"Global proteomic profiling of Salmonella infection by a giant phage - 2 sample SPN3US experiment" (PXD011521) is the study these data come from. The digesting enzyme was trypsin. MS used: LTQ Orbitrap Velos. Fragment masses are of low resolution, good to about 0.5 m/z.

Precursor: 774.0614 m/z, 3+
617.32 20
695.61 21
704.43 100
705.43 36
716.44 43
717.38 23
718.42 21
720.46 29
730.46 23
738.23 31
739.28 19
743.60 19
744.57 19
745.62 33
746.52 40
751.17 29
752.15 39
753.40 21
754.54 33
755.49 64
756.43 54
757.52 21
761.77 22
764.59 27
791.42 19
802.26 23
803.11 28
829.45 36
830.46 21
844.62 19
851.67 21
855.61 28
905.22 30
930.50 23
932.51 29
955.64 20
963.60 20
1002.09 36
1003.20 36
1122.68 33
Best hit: WEPGFVITGQSWDLPVLGYR [0.90]
Formula: C111H158N26O29
Error: -2.8 ppm
Bond coverage: 8 of 19
Neutral mass: 2319.162 Da
Ion assignments: 617.32 is b5, 704.43 is y6, 705.43 is y6 iso1, 716.44 is b6, 717.38 is b6 iso1, 743.60 is b13-H2O 2+, 746.52 is y13 2+, 803.11 is y14 2+, 829.45 is b7, 830.46 is b7 iso1, 930.50 is b8, 932.51 is y8, 963.60 is b17 2+, 1003.20 is y18 2+